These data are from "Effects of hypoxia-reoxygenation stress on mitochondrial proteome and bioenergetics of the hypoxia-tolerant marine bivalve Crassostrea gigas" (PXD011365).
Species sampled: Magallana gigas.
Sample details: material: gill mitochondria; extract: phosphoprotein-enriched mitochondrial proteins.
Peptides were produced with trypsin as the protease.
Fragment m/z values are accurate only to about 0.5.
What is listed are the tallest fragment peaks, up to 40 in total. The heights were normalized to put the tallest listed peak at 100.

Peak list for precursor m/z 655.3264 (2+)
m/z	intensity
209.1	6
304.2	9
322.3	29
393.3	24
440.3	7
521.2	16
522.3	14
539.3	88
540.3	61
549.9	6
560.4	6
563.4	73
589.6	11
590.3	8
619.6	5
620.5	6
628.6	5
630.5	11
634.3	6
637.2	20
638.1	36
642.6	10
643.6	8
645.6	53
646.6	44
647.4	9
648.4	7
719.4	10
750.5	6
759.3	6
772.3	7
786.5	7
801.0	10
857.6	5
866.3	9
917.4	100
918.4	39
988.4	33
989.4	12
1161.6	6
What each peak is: 917.4: y7, 563.4: y9^2, 918.4: y7 13C, 988.4: y8, 322.3: b3, 393.3: b4, 989.4: y8 13C, 304.2: b3-H2O, 750.5: b7, 560.4: y4
Possible peptides:
- ALHAPMEWAQR (0.99)
Intensity explained: 40%
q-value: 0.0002
Order not fixed by the main ion series: A1-L2, P5-E7, W8-R11